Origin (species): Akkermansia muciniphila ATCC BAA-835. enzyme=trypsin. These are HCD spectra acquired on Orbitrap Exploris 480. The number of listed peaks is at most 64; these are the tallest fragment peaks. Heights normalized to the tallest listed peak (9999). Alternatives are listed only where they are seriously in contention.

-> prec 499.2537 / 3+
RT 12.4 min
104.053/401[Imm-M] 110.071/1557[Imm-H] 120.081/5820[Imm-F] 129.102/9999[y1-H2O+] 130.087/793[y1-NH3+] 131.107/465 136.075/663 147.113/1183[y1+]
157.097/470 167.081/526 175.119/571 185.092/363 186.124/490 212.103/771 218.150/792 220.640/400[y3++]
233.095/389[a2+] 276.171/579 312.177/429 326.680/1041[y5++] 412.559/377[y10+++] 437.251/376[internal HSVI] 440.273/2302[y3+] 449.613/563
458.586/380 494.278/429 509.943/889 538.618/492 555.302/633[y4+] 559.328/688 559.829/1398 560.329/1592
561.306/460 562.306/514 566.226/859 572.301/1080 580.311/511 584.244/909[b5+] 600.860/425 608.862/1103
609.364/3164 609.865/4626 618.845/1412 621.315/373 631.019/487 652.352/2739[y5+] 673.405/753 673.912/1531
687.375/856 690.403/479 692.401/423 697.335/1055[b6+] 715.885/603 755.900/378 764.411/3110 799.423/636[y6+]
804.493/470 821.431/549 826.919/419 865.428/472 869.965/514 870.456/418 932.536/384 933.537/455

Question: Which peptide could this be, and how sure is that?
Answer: MEHSVIFPDHRK
Posterior probability: 99%